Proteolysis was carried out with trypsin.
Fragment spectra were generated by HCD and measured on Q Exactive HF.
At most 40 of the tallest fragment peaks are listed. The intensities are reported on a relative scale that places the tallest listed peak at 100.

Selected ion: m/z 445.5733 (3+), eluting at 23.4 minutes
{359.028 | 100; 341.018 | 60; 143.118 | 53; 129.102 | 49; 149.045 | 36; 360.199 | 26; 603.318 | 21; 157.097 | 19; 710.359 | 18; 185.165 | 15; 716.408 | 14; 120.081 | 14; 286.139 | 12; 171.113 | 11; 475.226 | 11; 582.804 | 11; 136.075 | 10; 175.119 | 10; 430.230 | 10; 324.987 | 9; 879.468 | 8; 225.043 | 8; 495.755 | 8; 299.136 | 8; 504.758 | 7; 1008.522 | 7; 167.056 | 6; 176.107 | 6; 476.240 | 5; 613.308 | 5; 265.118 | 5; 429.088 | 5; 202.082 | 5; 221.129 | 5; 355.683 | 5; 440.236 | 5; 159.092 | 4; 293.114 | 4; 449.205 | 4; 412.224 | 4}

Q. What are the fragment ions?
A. {"imm(Y)": 136.075, "a2": 143.118, "b2": 171.113, "y1": 175.119, "int GVE": 286.139, "y3": 360.199, "y7^2": 440.236, "int GVEY": 449.205, "y4": 475.226, "y8-H2O^2": 495.755, "y8^2": 504.758, "y10^2": 582.804, "y5": 603.318, "y6": 716.408, "y7": 879.468}

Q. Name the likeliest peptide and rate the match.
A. AVGVEYIKDGQR (very strong, 99%)